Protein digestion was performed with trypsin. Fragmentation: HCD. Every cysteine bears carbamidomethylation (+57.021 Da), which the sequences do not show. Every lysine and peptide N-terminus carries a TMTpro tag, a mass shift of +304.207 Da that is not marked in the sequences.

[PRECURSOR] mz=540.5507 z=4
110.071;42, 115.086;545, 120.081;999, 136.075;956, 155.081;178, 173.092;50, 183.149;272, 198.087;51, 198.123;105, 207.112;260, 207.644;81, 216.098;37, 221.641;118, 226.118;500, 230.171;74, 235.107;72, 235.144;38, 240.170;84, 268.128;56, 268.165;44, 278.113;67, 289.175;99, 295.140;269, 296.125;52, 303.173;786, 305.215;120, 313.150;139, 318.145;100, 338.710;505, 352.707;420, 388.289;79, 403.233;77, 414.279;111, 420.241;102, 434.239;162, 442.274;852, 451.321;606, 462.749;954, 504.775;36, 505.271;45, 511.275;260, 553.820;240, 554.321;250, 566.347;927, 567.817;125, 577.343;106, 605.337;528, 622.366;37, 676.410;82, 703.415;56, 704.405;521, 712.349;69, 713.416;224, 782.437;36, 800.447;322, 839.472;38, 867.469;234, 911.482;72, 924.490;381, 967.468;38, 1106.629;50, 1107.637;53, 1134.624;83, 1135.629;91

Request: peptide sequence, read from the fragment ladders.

Precursor neutral mass is 2158.174 Da (m/z 540.5507, charge state 4+).

The y series is read from the C-terminus and starts from water plus a proton (19.018):
y1 451.321: +432.303 = K(+304.21)
y2 566.347: +115.026 = D
y3 713.416: +147.069 = F
y4 800.447: +87.031 = S
Remainder from the last y ion to MH+: 1358.73 = residues not identified by this step

b fragments, read from the N-terminus, starting with one proton (1.007):
b1 442.274: +441.267 = H with the terminal +304.21
b2 605.337: +163.063 = Y
b3 704.405: +99.068 = V
b4 867.469: +163.064 = Y
b5 924.490: +57.021 = G
b7 1134.624: +210.134 = a gap that could be L/I + P

b 1134.624 plus y 800.447 differs from the neutral mass plus two protons by 225.12 = a gap that could be P + Q

Sequence with mass gaps: HYVYG[210.134 Da][225.12 Da]SFDK.

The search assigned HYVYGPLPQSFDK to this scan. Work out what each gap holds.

The gap of 210.134 is PL, calculated 210.137.
The gap of 225.12 is PQ, calculated 225.111.
Peptide mass: 2158.171 Da (calculated).

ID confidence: confident
Peak assignments:
* 120.081 = imm. F
* 136.075 = imm. Y
* 462.749 = b5^2
* 566.347 = y2
* 442.274 = b1
* 303.173 = b2^2
* 451.321 = y1
* 605.337 = b2
* 704.405 = b3
* 226.118 = int(PQ)
* 352.707 = b3^2
* 924.490 = b5
* 800.447 = y4
* 295.140 = int(PQS-H2O)
* 207.112 = int(SF-CO)
* 511.275 = b6^2
* 867.469 = b4
* 713.416 = y3
* 155.081 = int(GP)
* 434.239 = b4^2
* 313.150 = int(PQS)
* 567.817 = b7^2
* 305.215 = cleaved tag
* 221.641 = b1^2
* 414.279 = a1
* 577.343 = a2
* 198.123 = int(PQ-CO)
* 318.145 = int(YGP)
* 1135.629 = b7 isotope
* 1134.624 = b7
* 676.410 = a3
* 911.482 = y5-NH3
* 235.107 = int(SF)
* 1107.637 = a7 isotope
* 198.087 = int(QS-H2O)
* 1106.629 = a7
* 268.165 = int(GPL)
* 110.071 = imm. H
* 839.472 = a4
* 216.098 = int(QS)
* 504.775 = y6-NH3^2
* 782.437 = y4-H2O